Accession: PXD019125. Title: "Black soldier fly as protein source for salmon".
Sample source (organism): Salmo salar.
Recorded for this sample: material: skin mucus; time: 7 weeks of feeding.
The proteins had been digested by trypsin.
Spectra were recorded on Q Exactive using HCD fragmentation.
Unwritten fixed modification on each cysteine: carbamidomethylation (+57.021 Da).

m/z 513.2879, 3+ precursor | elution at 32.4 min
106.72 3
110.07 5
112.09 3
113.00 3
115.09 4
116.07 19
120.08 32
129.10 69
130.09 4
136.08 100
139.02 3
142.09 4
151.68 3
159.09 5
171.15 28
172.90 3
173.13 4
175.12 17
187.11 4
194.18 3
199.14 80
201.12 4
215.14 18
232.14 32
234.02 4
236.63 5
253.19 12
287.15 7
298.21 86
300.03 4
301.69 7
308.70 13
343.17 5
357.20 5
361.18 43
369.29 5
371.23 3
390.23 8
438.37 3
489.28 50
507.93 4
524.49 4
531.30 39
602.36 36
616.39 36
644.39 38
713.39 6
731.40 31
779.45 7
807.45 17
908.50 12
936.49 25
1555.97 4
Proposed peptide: FRLNLYELKEGR - near certain, 99%
Formula: C70H112N20O19; Calculated mass: 1536.8413 Da; Bond coverage: 8 of 11; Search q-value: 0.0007
Identified fragments: [(175.12, "y1 +R"), (232.14, "y2 +G"), (361.18, "y3 +E"), (489.28, "y4 +K"), (602.36, "y5 +L"), (301.69, "y5^2+"), (731.40, "y6 +E"), (531.30, "b4"), (644.39, "b5 +L"), (807.45, "b6 +Y"), (936.49, "b7 +E"), (343.17, "y3-H2O"), (236.63, "y4-NH3^2+"), (713.39, "y6-H2O"), (357.20, "y6-H2O^2+"), (287.15, "b2-NH3"), (616.39, "a5"), (779.45, "a6"), (908.50, "a7"), (112.09, "immonium R-NH3"), (120.08, "immonium F"), (136.08, "immonium Y")]